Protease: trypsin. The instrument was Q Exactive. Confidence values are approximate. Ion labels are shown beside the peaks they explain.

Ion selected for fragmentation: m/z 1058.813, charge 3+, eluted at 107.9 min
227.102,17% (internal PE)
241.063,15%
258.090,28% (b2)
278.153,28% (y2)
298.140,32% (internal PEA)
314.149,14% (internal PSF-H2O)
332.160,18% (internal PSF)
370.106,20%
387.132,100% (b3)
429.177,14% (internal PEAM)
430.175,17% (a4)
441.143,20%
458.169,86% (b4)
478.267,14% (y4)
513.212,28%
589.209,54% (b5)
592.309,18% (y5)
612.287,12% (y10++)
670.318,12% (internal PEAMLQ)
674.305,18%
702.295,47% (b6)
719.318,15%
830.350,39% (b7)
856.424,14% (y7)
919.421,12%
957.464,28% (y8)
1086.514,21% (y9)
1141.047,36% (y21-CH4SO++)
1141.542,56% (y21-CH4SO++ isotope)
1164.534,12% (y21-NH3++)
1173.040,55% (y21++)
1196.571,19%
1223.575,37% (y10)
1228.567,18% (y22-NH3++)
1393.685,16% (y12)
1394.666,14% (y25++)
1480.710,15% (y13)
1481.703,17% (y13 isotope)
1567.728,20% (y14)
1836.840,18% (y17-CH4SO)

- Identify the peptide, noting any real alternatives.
    C[+57.0215]PEAMLQPSFLGM[+15.9949]ESSGLHETTYNSIMK	secure, 99%

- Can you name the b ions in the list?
  b2, b3, b4, b5, b6 and b7.

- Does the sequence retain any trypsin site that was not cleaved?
  No missed cleavages.

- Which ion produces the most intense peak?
  m/z 387.132 is b3: the first 3 residues (CPE), charge 1+.